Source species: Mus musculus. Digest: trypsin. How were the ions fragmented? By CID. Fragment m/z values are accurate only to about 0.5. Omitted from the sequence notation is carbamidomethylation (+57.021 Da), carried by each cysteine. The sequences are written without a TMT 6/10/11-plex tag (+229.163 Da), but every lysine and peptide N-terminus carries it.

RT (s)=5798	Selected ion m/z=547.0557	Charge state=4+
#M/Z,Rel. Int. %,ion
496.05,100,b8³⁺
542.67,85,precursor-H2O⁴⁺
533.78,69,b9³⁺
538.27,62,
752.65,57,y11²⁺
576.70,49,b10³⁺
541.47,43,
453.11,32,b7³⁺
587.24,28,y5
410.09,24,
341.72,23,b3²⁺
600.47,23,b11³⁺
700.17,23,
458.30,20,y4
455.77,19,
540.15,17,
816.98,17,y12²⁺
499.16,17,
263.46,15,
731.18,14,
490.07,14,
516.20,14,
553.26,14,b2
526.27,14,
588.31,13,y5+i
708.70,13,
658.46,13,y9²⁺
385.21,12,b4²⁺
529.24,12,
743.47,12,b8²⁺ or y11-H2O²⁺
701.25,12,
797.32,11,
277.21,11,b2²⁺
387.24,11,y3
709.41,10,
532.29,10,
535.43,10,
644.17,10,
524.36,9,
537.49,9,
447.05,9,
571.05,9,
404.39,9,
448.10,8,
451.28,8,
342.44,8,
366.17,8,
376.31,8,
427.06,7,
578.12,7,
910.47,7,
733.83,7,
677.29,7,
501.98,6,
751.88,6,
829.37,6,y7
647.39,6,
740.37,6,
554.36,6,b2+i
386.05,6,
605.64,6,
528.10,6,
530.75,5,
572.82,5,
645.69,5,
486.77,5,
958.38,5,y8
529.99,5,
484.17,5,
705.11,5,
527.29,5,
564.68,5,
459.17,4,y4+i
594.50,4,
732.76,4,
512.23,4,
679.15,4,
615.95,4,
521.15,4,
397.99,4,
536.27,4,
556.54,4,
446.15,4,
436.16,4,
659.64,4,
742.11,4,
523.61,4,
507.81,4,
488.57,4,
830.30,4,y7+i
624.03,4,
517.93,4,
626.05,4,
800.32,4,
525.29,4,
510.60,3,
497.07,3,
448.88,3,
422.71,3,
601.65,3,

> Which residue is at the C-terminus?
The residue is arginine (R).

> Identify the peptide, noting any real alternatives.
- WHESTKEELEALVR, 99%

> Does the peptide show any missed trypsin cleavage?
It contains 1, located after K6.

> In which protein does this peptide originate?
Dihydropyrimidinase-related protein 4 (Dpysl4, O35098), residues 144 to 157.

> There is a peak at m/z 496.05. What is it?
The ion observed at m/z 496.05 is b8³⁺. It represents the first 8 residues (WHESTKEE), charge 3+.

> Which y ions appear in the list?
y3, y4, y5, y7, y8, y9, y11 and y12.